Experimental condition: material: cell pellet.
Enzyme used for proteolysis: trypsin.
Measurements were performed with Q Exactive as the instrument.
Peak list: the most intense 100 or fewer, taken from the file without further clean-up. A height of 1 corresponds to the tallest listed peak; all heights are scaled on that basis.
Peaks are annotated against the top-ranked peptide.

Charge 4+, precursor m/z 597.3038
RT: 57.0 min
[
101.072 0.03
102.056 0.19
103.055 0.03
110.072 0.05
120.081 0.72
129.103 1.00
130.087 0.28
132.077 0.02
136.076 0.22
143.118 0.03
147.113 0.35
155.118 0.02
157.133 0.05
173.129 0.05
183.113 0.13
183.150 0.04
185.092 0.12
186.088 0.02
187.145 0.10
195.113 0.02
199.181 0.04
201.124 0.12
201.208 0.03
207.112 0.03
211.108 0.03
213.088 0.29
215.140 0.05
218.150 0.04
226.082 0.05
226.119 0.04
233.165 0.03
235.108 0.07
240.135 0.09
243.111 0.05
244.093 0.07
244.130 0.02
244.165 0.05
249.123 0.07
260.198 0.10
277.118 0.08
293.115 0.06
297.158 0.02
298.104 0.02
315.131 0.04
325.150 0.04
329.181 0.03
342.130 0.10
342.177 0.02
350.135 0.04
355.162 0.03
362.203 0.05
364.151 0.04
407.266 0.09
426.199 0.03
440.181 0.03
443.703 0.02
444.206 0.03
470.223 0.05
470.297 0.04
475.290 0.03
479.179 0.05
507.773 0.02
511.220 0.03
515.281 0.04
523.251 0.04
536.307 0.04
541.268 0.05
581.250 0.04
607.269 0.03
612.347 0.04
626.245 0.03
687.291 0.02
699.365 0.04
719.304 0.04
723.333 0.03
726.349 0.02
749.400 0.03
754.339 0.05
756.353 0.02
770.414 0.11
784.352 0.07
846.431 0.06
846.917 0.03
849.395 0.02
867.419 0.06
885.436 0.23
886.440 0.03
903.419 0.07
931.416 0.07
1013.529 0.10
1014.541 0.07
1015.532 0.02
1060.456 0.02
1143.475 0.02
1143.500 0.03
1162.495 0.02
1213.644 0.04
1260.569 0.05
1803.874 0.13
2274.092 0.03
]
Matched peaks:
y1-H2O: 129.103
imm F: 120.081
y1: 147.113
y1-NH3: 130.087
y7: 885.436
imm Y: 136.076
imm E: 102.056
y15: 1803.874
y6: 770.414
y2: 260.198
y8: 1013.529
PDE internal: 342.130
y3: 407.266
y8 13C: 1014.541
y7-H2O: 867.419
PDEK internal: 470.223
DAYE internal: 479.179
a2: 183.150
y4: 536.307
y5: 699.365
y10: 1213.644
ANE internal: 315.131
AYE internal: 364.151
DAY internal: 350.135
DEKA internal: 444.206
y7 13C: 886.440
EKA internal: 329.181
YEF internal: 440.181
AYEF internal: 511.220
Peptide call: IPDEKANEFETVKDAYEFIK
How sure: 99%
Elemental formula: C109H164N24O36 | Theoretical neutral mass: 2385.1740 Da | Precursor error: +5.1 ppm | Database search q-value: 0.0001 | Protein match: Acyl carrier protein (acpP, A0A0B7GWF3) | Position in protein: 55-74
Likely interfering peptide: EVNQLIEEETNKVLHHLNTK (4+, m/z 597.82): y3 362.203, y4 475.290, y5 612.347, y6 749.400